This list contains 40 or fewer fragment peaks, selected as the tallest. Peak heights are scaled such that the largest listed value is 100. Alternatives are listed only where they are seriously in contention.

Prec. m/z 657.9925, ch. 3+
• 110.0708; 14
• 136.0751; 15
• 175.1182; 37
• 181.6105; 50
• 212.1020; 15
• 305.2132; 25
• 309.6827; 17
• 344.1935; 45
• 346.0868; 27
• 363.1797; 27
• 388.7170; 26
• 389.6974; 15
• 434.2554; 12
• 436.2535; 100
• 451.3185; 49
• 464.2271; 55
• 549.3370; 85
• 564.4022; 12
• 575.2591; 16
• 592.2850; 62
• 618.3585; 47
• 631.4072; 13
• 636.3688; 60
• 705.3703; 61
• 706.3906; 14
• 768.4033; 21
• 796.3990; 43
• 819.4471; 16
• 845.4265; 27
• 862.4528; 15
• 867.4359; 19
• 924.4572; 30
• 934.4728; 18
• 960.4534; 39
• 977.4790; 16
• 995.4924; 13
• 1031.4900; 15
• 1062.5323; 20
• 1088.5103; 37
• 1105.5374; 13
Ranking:
- [TMTpro]-MLSC[Carbamidomethyl]AGADR[Deamidated]LQTGMR | 0.90
Mods: a TMTpro tag on the N-terminus, carbamidomethylation on C4 and citrullination on R9
Formula: C73[13C]7H139N23[15N]2O26S3
Calculated monoisotopic mass: 1970.9661 Da
Error: -5.3 ppm
Bond coverage: 13 of 14
Observed mass: 1970.956 Da
Residues the ladder does not order: G13-M14
Annotated peaks: b1 436.2535 | b2 549.3370 | y5 592.2850 | y6 705.3703 | b3 636.3688 | y4 464.2271 | b3-18 618.3585 | b4 796.3990 | y8-17 960.4534 | y1 175.1182 | y10-17 1088.5103 | b6 924.4572 | y7-17 845.4265 | y3 363.1797 | intact tag 305.2132 | a4 768.4033 | b5 867.4359 | y8 977.4790 | y5-17 575.2591 | y7 862.4528 | y9-17 1031.4900 | y10 1105.5374 | b7 995.4924

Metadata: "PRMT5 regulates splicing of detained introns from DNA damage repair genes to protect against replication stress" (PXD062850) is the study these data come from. The sample was obtained from Homo sapiens. Sample details: material: Merkel cell carcinoma cells. Proteolytic enzyme: trypsin. Instrument: Orbitrap Eclipse; fragmentation: HCD.